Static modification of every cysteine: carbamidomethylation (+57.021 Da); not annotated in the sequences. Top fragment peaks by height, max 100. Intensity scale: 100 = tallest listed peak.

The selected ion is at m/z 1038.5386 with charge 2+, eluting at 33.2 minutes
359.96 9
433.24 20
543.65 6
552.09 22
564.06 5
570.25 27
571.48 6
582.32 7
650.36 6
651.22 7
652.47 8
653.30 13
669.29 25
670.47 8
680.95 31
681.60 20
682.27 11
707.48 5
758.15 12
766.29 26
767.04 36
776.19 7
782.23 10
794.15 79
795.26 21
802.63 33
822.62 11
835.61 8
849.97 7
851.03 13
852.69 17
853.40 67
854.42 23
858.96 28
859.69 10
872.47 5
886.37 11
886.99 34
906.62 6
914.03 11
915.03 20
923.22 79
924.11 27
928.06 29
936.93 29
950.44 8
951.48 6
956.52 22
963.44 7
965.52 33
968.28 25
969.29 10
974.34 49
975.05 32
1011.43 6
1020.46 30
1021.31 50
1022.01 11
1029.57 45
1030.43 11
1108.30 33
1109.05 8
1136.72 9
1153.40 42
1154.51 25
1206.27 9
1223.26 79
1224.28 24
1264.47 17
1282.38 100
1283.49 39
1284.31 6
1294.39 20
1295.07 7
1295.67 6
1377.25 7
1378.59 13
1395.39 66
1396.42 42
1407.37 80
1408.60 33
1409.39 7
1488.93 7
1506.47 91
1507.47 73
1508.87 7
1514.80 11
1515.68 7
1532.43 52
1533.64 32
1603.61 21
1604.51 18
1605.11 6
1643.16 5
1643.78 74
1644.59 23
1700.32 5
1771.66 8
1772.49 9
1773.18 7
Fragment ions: y5 at 433.24, y6 at 570.25, y7 at 669.29, y8 at 782.23, y9 at 853.40, y10 at 968.28, y12 at 1153.40, y13 at 1282.38, y14 at 1395.39, y15 at 1532.43, y15^2 at 767.04, y16 at 1603.61, y16^2 at 802.63, y17^2 at 858.96, b3 at 359.96, b6 at 680.95, b7 at 794.15, b8 at 923.22, b10 at 1108.30, b11 at 1223.26, b12 at 1294.39, b13 at 1407.37, b14 at 1506.47, b15 at 1643.78, b17 at 1771.66, b17^2 at 886.37, b18^2 at 936.93, b19^2 at 965.52, y6-H2O at 552.09, y7-H2O at 651.22, y10-H2O at 950.44, y13-H2O at 1264.47, b7-H2O at 776.19, b11-NH3 at 1206.27, a7 at 766.29, p-H2O^2 at 1029.57, y7 isotope at 670.47, b7 isotope at 795.26, y9 isotope at 854.42, b8 isotope at 924.11, y10-H2O isotope at 951.48, y10 isotope at 969.29, y12 isotope at 1154.51, b11 isotope at 1224.28, y13 isotope at 1283.49, y14 isotope at 1396.42, b14 isotope at 1507.47, y16 isotope at 1604.51, b15 isotope at 1644.59, b17 isotope at 1772.49
Proposed peptide: MVEIAHLENADAIVHGATGK
Assignment confidence: 99%
PTMs: none
Intensity explained: 72%
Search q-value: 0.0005
Taxon: Trichococcus patagoniensis
Precursor neutral mass: 2075.063 Da
Residues the ladder does not order: M1-E3, N9-A10, G16-A17

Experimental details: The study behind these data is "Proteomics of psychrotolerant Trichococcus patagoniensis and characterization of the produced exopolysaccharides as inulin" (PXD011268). The biological source of the sample is Trichococcus patagoniensis. The sample: strain: DSM 18806T; material: cells; treatment: growth at 30 °C; extract: French press lysate, in-gel tryptic digest; fraction: gel slice b. Enzymatic digestion was performed using trypsin. MS2 spectra: CID, acquired on LTQ Orbitrap. Expect fragment mass errors of up to 0.5 m/z.